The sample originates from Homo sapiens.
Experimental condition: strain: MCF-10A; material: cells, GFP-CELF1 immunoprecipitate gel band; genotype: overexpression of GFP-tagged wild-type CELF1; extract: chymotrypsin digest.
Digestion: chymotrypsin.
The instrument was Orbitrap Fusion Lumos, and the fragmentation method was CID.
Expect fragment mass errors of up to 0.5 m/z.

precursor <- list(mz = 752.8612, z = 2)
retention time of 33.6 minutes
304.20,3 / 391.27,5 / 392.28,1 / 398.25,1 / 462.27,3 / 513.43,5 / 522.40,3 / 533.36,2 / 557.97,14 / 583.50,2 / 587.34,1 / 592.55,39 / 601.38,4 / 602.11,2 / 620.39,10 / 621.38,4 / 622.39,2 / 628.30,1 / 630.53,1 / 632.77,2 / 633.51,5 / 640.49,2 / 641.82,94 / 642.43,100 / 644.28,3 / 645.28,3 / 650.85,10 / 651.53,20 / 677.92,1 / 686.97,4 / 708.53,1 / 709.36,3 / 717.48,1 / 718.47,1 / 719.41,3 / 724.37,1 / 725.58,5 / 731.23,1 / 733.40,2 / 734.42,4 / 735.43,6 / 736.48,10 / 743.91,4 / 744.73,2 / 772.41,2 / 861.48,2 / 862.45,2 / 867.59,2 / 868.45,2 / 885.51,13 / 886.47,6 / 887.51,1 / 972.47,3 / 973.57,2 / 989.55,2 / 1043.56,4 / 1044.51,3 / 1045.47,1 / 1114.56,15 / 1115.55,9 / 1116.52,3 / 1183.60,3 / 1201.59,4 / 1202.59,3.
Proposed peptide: QQQMQQISAASVW
Posterior probability: 0.90
Modifications: none
Chemical formula: C64H101N19O21S
Monoisotopic mass: 1503.7140 Da
Explained intensity: 22%
Measured neutral mass: 1503.708 Da
Assigned peaks: b10+ at 1114.56; b7+ at 885.51; y6+ at 620.39; b10+ isotope at 1115.55; b7+ isotope at 886.47; y3+ at 391.27; b11+ at 1201.59; b9+ at 1043.56; y6+ isotope at 621.38; precursor-H2O++ at 743.91; b8+ at 972.47; b11-H2O+ at 1183.60; b11+ isotope at 1202.59; b9+ isotope at 1044.51; y4+ at 462.27; b5+ at 644.28; y2+ at 304.20; b6+ at 772.41; y8+ at 861.48; b7-NH3+ at 868.45; b8+ isotope at 973.57; y5+ at 533.36; y3+ isotope at 392.28